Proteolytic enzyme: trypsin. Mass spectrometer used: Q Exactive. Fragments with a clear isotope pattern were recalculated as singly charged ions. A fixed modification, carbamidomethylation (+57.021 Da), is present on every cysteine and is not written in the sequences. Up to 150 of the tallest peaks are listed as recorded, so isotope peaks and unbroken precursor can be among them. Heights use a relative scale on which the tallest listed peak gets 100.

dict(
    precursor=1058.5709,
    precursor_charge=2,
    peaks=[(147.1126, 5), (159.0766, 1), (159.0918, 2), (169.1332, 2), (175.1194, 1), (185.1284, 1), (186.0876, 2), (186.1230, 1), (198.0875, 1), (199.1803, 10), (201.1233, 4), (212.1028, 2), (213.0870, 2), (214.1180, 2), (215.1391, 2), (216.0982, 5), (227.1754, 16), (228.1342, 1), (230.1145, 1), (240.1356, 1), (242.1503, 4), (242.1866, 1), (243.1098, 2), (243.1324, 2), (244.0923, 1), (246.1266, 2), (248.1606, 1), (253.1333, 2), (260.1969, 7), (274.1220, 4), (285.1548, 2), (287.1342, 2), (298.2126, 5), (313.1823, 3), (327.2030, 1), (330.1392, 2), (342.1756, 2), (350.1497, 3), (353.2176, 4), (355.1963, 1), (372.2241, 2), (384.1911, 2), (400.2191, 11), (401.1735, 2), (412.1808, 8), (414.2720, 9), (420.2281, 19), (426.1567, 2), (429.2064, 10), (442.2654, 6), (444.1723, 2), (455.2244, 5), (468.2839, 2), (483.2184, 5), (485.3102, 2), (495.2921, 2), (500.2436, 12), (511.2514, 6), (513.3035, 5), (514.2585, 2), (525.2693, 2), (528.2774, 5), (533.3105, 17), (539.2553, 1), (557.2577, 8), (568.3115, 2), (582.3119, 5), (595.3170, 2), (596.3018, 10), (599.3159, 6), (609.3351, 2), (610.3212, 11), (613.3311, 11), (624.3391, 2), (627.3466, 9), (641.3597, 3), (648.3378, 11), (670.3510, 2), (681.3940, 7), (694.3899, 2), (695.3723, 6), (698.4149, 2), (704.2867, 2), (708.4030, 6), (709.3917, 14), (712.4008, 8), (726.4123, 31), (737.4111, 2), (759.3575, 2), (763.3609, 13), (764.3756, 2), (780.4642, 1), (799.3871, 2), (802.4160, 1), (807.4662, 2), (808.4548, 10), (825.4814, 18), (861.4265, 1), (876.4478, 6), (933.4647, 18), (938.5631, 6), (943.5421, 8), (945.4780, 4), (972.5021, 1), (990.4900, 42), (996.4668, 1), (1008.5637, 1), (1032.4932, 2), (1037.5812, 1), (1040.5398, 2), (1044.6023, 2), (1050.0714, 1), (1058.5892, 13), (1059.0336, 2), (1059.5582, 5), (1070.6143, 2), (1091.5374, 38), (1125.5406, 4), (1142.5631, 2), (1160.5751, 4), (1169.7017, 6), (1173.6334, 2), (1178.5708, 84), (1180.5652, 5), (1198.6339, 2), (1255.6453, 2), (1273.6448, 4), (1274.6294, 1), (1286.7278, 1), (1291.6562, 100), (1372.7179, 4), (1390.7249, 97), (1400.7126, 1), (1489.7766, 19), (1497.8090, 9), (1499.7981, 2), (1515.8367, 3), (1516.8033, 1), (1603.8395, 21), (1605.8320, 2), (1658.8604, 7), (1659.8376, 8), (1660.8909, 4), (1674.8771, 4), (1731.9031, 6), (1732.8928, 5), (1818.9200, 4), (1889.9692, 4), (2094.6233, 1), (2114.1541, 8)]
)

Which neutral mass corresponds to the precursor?
It comes to 2115.127 Da, via (m/z − 1.00728) × 2.

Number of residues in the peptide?
21 residues in total.

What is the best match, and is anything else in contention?
ILASGANVVLSTGGIDDLCLK [0.99]

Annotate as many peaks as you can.
147.1126 [y1+] | 159.0766 [internal AS] | 185.1284 [internal LA] | 186.0876 [internal AN] | 186.1230 [internal NV-CO] | 198.0875 [internal ASG-H2O] | 199.1803 [a2+] | 201.1233 [internal LS] | 214.1180 [internal NV] | 216.0982 [internal ASG] | 227.1754 [b2+] | 228.1342 [internal GGI] | 242.1866 [y2-H2O+] | 243.1098 [internal GAN] | 246.1266 [internal LC-CO] | 260.1969 [y2+] | 274.1220 [internal LC] | 285.1548 [internal ANV] | 287.1342 [internal ASGA] | 298.2126 [b3+] | 330.1392 [internal SGAN] | 342.1756 [internal GANV] | 414.2720 [a5+] | 420.2281 [y3+] | 442.2654 [b5+] | 485.3102 [a6+] | 495.2921 [b6-H2O+] | 513.3035 [b6+] | 533.3105 [y4+] | 609.3351 [b7-H2O+] | 610.3212 [b7-NH3+] | 627.3466 [b7+] | 648.3378 [y5+] | 698.4149 [a8+] | 708.4030 [b8-H2O+] | 709.3917 [b8-NH3+] | 726.4123 [b8+] | 763.3609 [y6+] | 802.4160 [y15++] | 807.4662 [b9-H2O+] | 808.4548 [b9-NH3+] | 825.4814 [b9+] | 876.4478 [y7+] | 933.4647 [y8+] | 938.5631 [b10+] | 945.4780 [y19++] | 990.4900 [y9+] | 1008.5637 [b11-NH3+] | 1091.5374 [y10+] | 1178.5708 [y11+] | 1273.6448 [y12-H2O+] | 1274.6294 [y12-NH3+] | 1291.6562 [y12+] | 1372.7179 [y13-H2O+] | 1390.7249 [y13+] | 1489.7766 [y14+] | 1603.8395 [y15+] | 1674.8771 [y16+] | 1731.9031 [y17+] | 1732.8928 [y17+ isotope] | 1818.9200 [y18+] | 1889.9692 [y19+]

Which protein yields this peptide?
T-complex protein 1 subunit alpha (NEMVEDRAFT_v1g109595, A7S924), residues 228 to 248.

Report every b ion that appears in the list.
b2, b3, b5, b6, b7, b8, b9 and b10.

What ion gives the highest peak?
The m/z 1291.6562 peak is y12+, meaning the last 12 residues (LSTGGIDDLCLK), charge 1+.

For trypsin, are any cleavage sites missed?
Zero.